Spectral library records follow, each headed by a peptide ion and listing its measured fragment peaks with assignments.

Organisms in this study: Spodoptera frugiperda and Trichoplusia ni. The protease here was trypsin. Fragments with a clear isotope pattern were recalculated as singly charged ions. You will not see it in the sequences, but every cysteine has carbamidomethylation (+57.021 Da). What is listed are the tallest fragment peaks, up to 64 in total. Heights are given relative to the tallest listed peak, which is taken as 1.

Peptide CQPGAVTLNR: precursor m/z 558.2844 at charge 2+
[
110.07 = 0.066
112.09 = 0.035 [imm R-NH3]
115.09 = 0.039
120.08 = 0.269
129.10 = 0.075
130.09 = 0.037
133.04 = 0.196 [a1]
136.08 = 0.047
144.01 = 0.034
147.11 = 0.054
155.08 = 0.117
157.11 = 0.034 [y1-H2O]
158.09 = 0.068 [y1-NH3]
160.05 = 0.032
161.04 = 0.059
173.06 = 0.091
173.09 = 0.092
175.12 = 0.317 [y1]
178.06 = 0.500
181.06 = 0.126
183.08 = 0.076
183.15 = 0.102
191.12 = 0.093
198.09 = 0.074
201.09 = 0.096
219.11 = 0.045
219.15 = 0.099
226.12 = 0.070 [internal PGA]
271.08 = 0.035 [b2-H2O]
272.07 = 0.070 [b2-NH3]
284.12 = 0.031
284.17 = 0.034
289.10 = 0.147 [b2]
297.19 = 0.036
312.12 = 0.063
312.18 = 0.038
317.19 = 0.056
326.17 = 0.045
362.21 = 0.030
503.29 = 0.080 [y4]
513.22 = 0.067
530.25 = 0.061
588.30 = 0.044
602.36 = 0.059 [y5]
614.39 = 0.038
643.33 = 0.093
670.39 = 0.036
673.40 = 0.048 [y6]
678.31 = 0.036
696.33 = 0.033
714.37 = 0.121
730.42 = 0.126 [y7]
785.40 = 0.122
799.43 = 0.079
810.45 = 0.048 [y8-NH3]
827.47 = 0.809 [y8]
896.41 = 0.033
906.42 = 0.043
914.45 = 0.046
938.51 = 0.033 [y9-NH3]
941.50 = 0.035
959.51 = 0.058
1098.59 = 0.229
1115.62 = 1.000
]
Chance of being right: 99%

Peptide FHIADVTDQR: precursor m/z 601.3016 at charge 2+
[
123.08 = 0.048
127.43 = 0.039
127.57 = 0.043
129.10 = 0.048
134.62 = 0.045
147.11 = 0.051
147.39 = 0.201
147.39 = 0.072
166.06 = 0.059
178.23 = 0.299
234.35 = 0.057
257.14 = 0.119 [a2]
268.11 = 0.126
285.14 = 0.849 [b2]
294.87 = 0.069
303.18 = 0.488 [y2]
321.23 = 0.070
339.24 = 0.088
365.40 = 0.060
398.22 = 0.292 [b3]
457.34 = 0.062
527.77 = 0.075 [y9^2]
563.51 = 0.065
618.32 = 0.109 [y5]
804.39 = 0.663 [y7]
917.47 = 1.000 [y8]
987.00 = 0.069
1181.36 = 0.067
]
Chance of being right: 99%